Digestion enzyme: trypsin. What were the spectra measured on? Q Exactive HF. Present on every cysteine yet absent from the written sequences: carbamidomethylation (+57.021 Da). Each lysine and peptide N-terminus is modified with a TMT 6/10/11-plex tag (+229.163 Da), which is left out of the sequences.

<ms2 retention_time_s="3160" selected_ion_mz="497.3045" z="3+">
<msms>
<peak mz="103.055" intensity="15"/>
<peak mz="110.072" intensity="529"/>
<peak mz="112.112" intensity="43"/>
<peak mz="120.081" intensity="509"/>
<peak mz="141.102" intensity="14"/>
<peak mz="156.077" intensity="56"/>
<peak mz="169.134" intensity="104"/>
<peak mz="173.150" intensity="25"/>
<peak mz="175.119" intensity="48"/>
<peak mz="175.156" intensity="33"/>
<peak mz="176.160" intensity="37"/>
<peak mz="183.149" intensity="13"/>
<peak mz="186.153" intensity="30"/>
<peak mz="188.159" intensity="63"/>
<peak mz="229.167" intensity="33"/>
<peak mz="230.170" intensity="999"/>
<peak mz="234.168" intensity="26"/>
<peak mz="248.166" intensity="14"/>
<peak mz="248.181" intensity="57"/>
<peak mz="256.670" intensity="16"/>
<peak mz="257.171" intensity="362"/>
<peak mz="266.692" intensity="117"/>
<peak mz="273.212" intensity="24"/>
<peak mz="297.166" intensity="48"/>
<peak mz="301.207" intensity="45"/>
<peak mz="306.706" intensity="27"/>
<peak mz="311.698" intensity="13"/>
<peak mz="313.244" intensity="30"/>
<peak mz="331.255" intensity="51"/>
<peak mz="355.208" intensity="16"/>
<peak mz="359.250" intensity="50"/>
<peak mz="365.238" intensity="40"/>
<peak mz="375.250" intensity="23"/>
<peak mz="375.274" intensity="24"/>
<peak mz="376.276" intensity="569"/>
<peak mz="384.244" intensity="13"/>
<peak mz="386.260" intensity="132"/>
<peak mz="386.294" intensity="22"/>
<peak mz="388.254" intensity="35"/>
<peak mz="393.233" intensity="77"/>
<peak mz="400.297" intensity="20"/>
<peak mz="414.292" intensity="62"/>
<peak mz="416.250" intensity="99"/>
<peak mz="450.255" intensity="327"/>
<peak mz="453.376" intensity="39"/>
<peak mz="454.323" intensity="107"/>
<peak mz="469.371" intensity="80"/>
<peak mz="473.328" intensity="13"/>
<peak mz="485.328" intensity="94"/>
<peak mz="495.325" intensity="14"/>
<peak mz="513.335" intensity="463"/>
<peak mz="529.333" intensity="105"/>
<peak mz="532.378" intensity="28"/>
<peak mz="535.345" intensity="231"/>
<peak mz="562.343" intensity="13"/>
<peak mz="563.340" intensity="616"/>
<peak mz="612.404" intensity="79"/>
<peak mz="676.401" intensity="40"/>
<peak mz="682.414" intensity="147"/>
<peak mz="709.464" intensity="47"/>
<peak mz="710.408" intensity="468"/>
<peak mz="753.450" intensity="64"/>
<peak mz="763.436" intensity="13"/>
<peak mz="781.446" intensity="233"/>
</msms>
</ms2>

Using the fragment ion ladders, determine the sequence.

The uncharged mass of the precursor at m/z 497.3045 (3+) is 1488.892 Da.

y-ion series, C-terminus onward, starting at 19.018 (water plus a proton):
y1 376.276: +357.258 = K(+229.16)
y2 513.335: +137.059 = H
y3 612.404: +99.069 = V
Subtract the last y ion from the whole peptide (MH+): 877.49 = an unassigned stretch

Take a proton (1.007) as the start and read the b series from the N-terminus:
b1 393.233: +392.226 = Y with the terminal +229.16
b2 450.255: +57.022 = G
b3 563.340: +113.085 = L/I
b4 710.408: +147.068 = F
b5 781.446: +71.038 = A

Given the precursor mass, the b ion at 781.446 and the y ion at 612.404 break bonds that are 97.06 apart: P

The peptide in the match is YGLFAPVHK, at 1488.886 Da by calculation. Caveat: nothing in these steps tells L from I.

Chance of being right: 99%
Annotated peaks: [(376.276, "y1"), (513.335, "y2"), (257.171, "y2²⁺"), (612.404, "y3"), (306.706, "y3²⁺"), (393.233, "b1"), (450.255, "b2"), (563.340, "b3"), (710.408, "b4"), (781.446, "b5"), (359.250, "y1-NH3"), (495.325, "y2-H2O"), (763.436, "b5-H2O"), (365.238, "a1"), (535.345, "a3"), (682.414, "a4"), (753.450, "a5"), (110.072, "immonium H"), (120.081, "immonium F"), (230.170, "tag ion")]